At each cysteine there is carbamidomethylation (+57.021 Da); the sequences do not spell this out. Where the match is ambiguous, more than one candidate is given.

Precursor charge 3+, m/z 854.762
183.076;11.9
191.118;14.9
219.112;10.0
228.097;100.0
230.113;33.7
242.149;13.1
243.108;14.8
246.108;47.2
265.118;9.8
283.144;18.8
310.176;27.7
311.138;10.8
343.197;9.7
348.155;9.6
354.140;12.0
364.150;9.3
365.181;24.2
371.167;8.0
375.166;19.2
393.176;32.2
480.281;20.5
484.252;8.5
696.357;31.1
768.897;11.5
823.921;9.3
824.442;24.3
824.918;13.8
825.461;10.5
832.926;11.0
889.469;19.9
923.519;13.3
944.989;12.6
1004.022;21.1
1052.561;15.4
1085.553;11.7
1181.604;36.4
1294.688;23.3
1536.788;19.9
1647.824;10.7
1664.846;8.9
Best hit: SSAFYTQIQNQIEEVKSEGLYK, probability 99%
Modified residues: none; Chemical formula: C114H176N28O39; Matched intensity: 91%; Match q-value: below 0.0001; Protein match: 2-amino-3-ketobutyrate coenzyme A ligase (kbl, B6ESA3); Location: 2-23; Taxon: Aliivibrio salmonicida; Precursor neutral mass: 2561.264 Da
Assignments:
310.176  y2
480.281  y4
696.357  y6
824.442  y7
923.519  y8
1052.561  y9
1181.604  y10
1294.688  y11
1536.788  y13
768.897  y13++
1664.846  y14
832.926  y14++
889.469  y15++
1004.022  y17++
1085.553  y18++
246.108  b3
393.176  b4
1647.824  y14-NH3
823.921  y14-H2O++
944.989  y16-NH3++
228.097  b3-H2O
375.166  b4-H2O
365.181  a4
191.118  int AF-CO
219.112  int AF
230.113  int TQ
242.149  int QI
243.108  int QN
265.118  int YT
283.144  int FY-CO
311.138  int FY
343.197  int TQI
371.167  int QNQ
484.252  int QIQN

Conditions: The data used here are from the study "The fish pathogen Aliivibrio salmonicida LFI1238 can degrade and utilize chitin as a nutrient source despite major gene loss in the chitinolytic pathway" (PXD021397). Sample organism: Aliivibrio salmonicida LFI1238. Conditions of this sample: strain: LFI1238; medium: minimal medium with 1% beta-chitin as sole carbon source; time: mid-exponential phase. The protease used was trypsin. The spectra come from Q Exactive, and fragmentation was by HCD.